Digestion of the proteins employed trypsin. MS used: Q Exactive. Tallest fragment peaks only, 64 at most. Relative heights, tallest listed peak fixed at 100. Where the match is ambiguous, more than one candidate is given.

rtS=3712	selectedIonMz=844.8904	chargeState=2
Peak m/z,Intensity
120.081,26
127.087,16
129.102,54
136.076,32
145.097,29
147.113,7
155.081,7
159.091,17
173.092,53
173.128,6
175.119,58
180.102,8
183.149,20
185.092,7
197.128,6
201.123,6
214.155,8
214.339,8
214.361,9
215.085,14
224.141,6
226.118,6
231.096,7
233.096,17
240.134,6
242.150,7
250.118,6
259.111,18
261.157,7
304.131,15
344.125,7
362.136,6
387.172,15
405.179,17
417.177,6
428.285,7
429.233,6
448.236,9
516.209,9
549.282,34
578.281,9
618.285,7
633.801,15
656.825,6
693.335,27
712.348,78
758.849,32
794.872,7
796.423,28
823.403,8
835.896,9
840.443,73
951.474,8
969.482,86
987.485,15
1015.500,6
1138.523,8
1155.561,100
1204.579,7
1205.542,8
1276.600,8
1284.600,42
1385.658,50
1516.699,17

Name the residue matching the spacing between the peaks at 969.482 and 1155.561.
Measured gap 186.079 versus residue mass 186.079: a match to tryptophan (W).

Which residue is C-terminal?
The residue is arginine (R).

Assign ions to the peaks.
m/z 1155.56: y8
m/z 969.48: y7
m/z 712.35: y5
m/z 840.44: y6
m/z 175.12: y1
m/z 173.09: b2
m/z 1385.66: y10
m/z 1284.60: y9
m/z 549.28: y4
m/z 758.85: y11(2+)
m/z 136.08: immonium Y
m/z 145.10: a2
m/z 693.34: y10(2+)
m/z 233.10: internal-MT
m/z 405.18: b4
m/z 1516.70: y11
m/z 159.09: immonium W
m/z 633.80: y9-18(2+)
m/z 304.13: b3
m/z 387.17: b4-18
m/z 215.09: internal-MT-18
m/z 835.90: precursor-18(2+)
m/z 448.24: y3
m/z 516.21: b5-18
m/z 578.28: y8(2+)
m/z 951.47: y7-18
m/z 1138.52: y8-17
m/z 823.40: y6-17
m/z 155.08: b2-18
m/z 231.10: internal-TE
m/z 362.14: internal-MTE
m/z 417.18: internal-TEW

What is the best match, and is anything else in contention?
TAMTEWEKYTC[+57.0215]LR, firm, 99%